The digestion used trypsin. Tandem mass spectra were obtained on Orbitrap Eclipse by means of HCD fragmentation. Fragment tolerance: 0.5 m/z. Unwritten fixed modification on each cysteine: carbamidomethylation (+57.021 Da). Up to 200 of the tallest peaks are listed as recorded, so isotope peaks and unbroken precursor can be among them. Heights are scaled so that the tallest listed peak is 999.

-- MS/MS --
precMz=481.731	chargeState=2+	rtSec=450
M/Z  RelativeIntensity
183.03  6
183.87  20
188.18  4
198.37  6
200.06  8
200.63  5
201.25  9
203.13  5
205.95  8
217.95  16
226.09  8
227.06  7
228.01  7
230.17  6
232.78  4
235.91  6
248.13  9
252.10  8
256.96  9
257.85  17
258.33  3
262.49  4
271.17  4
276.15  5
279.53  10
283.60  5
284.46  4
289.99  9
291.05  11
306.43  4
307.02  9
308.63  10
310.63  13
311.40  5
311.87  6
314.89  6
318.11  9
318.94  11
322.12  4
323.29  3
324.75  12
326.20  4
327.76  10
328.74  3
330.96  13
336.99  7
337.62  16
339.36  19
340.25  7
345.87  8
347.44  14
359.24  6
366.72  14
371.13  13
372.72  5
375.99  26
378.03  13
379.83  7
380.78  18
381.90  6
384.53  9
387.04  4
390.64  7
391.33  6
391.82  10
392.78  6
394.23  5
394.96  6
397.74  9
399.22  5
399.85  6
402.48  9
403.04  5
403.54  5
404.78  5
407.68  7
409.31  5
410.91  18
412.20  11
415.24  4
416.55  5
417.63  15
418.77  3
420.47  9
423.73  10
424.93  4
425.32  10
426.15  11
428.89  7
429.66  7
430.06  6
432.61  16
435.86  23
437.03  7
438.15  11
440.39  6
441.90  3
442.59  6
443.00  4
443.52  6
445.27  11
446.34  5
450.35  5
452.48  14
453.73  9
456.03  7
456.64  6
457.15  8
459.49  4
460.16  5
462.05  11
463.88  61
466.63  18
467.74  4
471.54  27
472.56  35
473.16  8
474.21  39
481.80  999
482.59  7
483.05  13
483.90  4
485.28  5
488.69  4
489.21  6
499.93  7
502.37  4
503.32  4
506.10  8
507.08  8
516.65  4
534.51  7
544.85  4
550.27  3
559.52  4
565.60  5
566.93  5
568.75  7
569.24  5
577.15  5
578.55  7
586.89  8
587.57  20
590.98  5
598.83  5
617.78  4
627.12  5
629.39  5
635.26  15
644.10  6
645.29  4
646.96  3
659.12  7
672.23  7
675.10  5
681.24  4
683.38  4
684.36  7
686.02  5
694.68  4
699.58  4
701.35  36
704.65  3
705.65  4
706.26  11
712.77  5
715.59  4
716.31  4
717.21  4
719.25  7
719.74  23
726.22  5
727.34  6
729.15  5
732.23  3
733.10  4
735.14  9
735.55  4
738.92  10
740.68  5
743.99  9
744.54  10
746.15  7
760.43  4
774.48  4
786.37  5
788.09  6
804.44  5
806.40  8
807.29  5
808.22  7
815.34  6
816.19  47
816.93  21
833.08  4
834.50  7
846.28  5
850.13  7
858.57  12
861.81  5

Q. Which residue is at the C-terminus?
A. K, that is, lysine.

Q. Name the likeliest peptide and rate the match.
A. SRDDLGGDK [0.99]

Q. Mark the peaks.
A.
* 359.24 = b3
* 375.99 = y4
* 472.56 = prec-H2O(2+)
* 474.21 = b4
* 489.21 = y5
* 683.38 = b7-H2O
* 701.35 = b7
* 719.25 = y7
* 816.19 = b8

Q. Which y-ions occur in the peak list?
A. y4, y5 and y7.

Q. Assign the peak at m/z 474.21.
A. m/z 474.21 is identified as b4, representing the first 4 residues (SRDD), charge 1+.